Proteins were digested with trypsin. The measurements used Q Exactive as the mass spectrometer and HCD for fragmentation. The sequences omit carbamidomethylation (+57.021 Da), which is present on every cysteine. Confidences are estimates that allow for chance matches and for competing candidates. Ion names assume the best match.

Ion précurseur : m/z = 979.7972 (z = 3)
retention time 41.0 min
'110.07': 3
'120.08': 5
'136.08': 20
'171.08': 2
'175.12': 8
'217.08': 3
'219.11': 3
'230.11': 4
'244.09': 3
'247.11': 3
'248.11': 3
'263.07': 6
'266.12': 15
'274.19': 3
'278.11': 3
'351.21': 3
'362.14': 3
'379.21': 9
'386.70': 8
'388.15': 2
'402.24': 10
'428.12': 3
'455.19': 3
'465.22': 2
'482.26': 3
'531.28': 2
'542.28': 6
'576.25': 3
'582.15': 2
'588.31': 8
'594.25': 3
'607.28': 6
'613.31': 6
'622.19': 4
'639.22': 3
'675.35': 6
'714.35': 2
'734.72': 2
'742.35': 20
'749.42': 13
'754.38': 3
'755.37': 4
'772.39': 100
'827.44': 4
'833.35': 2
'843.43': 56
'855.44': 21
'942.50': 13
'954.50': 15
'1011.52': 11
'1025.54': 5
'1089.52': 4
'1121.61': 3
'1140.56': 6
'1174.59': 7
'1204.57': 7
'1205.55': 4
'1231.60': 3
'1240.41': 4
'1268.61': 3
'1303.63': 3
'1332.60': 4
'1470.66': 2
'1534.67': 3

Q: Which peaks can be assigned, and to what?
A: {"175.12": "y1", "274.19": "y2", "402.24": "y4", "531.28": "y5", "588.31": "y6", "675.35": "y7", "772.39": "y8", "386.70": "y8^2+", "843.43": "y9", "942.50": "y10", "1089.52": "y11", "1204.57": "y12", "1332.60": "y14", "1534.67": "y16", "266.12": "b3", "379.21": "b4", "542.28": "b5", "613.31": "b6", "742.35": "b7", "855.44": "b8", "954.50": "b9", "1011.52": "b10", "1174.59": "b11", "1231.60": "b12", "754.38": "y8-H2O", "755.37": "y8-NH3", "1025.54": "y11-CH4SO", "1140.56": "y12-CH4SO", "248.11": "b3-H2O", "351.21": "a4", "714.35": "a7", "827.44": "a8", "219.11": "int(M(ox)V-CO)", "230.11": "int(GAT)", "244.09": "int(DGA)", "247.11": "int(M(ox)V)", "263.07": "int(DM(ox))", "278.11": "int(GYG)", "362.14": "int(DM(ox)V)", "110.07": "immonium H", "136.08": "immonium Y"}

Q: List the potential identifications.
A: GAHIYAEIVGYGATSDGADM(ox)VAPSGEGAVR (very strong)

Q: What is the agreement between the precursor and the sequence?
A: theoretical_mz=979.7943; error=+3.0 ppm.

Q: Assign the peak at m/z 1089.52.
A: mz=1089.52; ion=y11; description=the last 11 residues (MVAPSGEGAVR), charge 1+

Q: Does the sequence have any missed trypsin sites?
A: No, none.

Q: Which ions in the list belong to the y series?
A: y1, y2, y4, y5, y6, y7, y8, y9, y10, y11, y12, y14 and y16.